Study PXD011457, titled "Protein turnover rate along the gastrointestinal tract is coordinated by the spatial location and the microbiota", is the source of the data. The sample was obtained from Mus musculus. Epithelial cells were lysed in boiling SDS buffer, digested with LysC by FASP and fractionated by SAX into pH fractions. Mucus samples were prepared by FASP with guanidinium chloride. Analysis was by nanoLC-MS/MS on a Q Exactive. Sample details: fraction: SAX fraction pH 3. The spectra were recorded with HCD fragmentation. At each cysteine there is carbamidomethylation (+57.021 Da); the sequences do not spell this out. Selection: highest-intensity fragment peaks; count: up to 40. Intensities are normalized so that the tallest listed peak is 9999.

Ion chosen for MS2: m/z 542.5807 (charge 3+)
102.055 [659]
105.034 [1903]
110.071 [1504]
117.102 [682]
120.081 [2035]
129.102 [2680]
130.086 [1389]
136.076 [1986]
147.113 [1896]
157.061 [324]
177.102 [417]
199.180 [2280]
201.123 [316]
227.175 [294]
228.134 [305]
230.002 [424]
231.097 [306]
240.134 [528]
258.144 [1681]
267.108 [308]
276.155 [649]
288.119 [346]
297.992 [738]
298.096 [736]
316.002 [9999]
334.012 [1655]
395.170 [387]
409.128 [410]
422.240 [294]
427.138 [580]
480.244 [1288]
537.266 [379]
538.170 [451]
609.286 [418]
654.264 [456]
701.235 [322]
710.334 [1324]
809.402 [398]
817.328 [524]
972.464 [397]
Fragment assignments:
147.113 → y1+ +K
276.155 → y2+ +E
480.244 → y4+ +GF
609.286 → y5+ +E
710.334 → y6+ +T
809.402 → y7+ +V
972.464 → y8+ +Y
228.134 → b2+ +VQ
654.264 → b5+ +CHE
817.328 → b6+ +Y
129.102 → y1-H2O+
130.086 → y1-NH3+
258.144 → y2-H2O+
288.119 → internal TEG
409.128 → internal CHE-H2O
427.138 → internal CHE
102.055 → E immonium
110.071 → H immonium
120.081 → F immonium
136.076 → Y immonium
Proposed peptides:
#1 VQCHEYVTEGFEK [99%]
Modifications: only the fixed ones; Formula: C71H104N18O24S; Calculated monoisotopic mass: 1624.7192 Da; Mass error: +0.7 ppm; Share of listed intensity explained: 48%; Backbone bonds with an ion: 8 of 12; Organism: Mus musculus; Order taken from the database: V1-Q2, C3-E5, G10-F11